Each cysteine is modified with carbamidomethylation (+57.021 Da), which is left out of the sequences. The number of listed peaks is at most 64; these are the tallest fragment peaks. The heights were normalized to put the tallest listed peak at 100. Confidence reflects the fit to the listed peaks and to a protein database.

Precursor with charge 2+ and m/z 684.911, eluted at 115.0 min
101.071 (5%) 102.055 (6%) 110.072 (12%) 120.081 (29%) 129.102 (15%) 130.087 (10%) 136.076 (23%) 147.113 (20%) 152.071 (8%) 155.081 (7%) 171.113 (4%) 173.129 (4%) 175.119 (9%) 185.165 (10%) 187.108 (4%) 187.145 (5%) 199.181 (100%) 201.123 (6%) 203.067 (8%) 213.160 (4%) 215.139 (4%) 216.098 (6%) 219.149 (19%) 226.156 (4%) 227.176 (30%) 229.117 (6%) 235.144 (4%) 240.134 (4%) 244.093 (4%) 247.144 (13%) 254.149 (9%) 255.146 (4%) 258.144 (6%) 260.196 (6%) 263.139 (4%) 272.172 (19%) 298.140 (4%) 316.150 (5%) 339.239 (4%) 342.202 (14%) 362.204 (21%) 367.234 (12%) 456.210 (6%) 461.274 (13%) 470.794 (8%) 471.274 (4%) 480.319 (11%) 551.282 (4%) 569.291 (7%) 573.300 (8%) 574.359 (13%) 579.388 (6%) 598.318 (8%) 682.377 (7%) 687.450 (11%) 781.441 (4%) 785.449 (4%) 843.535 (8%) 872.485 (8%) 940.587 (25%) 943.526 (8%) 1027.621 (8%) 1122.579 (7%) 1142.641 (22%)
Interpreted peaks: 101.071: imm Q, 129.102: y1-18, 130.087: y1-17, 147.113: y1, 155.081: internal PG, 185.165: internal VI-28, 187.108: internal VS, 199.181: a2, 201.123: internal ID-28, 203.067: internal DS, 213.160: internal VI, 216.098: internal SQ, 227.176: b2, 229.117: internal ID, 254.149: internal PGV, 258.144: y2-17, 298.140: internal IDS-18, 316.150: internal IDS, 342.202: b3, 362.204: y3, 367.234: internal PGVI, 461.274: y4, 470.794: y9^2+, 480.319: internal PGVIL, 574.359: y5, 579.388: internal PGVILV, 682.377: b7, 687.450: y6, 843.535: y8, 940.587: y9, 1027.621: y10, 1142.641: y11
Best match: LIDSPGVILVSQK
Confidence: 0.99
Competing matches: nothing close
Elemental formula: C62H109N15O19
Bond coverage: 9 of 12
Protein match: Guanine nucleotide-binding protein-like 3 homolog (nst-1, Q21086)
Position in protein: 308-320
Protein's organism: Caenorhabditis elegans

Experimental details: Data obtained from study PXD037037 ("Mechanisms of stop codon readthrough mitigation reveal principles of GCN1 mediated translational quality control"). Species listed for the study: Caenorhabditis elegans and Homo sapiens. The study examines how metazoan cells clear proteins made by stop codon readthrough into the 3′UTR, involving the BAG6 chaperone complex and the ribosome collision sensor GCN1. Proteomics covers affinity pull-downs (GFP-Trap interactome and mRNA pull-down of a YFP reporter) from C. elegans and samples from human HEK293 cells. Proteins were proteolysed with trypsin. Fragmentation was carried out by HCD, with Q Exactive HF as the instrument.